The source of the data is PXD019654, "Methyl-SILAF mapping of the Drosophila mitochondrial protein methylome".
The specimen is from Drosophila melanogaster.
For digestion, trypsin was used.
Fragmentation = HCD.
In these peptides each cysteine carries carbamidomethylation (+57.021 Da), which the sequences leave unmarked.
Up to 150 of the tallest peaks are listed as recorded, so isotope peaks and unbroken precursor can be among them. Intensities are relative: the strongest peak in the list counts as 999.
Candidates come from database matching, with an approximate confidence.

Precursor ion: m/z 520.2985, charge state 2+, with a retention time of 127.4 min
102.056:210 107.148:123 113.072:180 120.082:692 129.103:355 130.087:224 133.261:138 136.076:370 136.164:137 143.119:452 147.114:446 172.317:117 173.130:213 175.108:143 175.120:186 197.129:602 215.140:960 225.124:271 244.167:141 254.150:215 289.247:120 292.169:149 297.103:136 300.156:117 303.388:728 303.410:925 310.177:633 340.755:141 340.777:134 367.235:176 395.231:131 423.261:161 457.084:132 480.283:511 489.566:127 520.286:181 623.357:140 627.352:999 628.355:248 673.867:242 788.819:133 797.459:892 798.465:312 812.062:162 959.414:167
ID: ELGLFGLYK (99%)
Mods: none
Calculated monoisotopic mass: 1038.5750 Da
Share of listed intensity explained: 55%
Bonds covered: 7 of 8
Annotation: {"147.11": "y1", "310.18": "y2", "423.26": "y3", "480.28": "y4", "627.35": "y5", "797.46": "y7", "300.16": "b3", "129.10": "y1-H2O", "130.09": "y1-NH3", "292.17": "y2-H2O", "225.12": "b2-H2O", "395.23": "b4-H2O", "102.06": "a1", "215.14": "a2", "120.08": "Imm-F", "136.08": "Imm-Y", "628.36": "y5 iso1", "798.47": "y7 iso1"}